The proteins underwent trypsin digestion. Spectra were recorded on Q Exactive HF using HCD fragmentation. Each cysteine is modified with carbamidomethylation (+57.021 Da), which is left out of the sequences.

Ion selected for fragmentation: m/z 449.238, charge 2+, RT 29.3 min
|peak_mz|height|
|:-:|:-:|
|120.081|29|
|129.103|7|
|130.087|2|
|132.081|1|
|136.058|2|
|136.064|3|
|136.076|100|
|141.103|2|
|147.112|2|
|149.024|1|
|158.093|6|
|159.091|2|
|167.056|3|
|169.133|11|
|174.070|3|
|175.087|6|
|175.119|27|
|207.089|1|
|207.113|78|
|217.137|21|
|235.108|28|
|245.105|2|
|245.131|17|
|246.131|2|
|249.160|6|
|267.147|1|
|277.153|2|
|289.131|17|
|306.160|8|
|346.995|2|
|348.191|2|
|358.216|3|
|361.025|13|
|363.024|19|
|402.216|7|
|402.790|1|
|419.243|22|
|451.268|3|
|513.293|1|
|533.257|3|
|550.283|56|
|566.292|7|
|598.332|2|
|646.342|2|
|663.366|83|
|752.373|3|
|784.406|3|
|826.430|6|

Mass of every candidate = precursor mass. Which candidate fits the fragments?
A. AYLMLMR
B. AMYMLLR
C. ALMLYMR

Candidate A: AYLMLMR.

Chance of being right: 99%
Assignments: Y immonium 136.076; y1-NH3 158.093; y1 175.119; a2 207.113; internal-LM-CO 217.137; b2 235.108; internal-LM 245.131; internal-YL-CO 249.160; internal-YL 277.153; y2-NH3 289.131; y2 306.160; b3 348.191; internal-LML 358.216; y3-NH3 402.216; y3 419.243; y4-NH3 533.257; y4 550.283; y5-NH3 646.342; y5 663.366; y6 826.430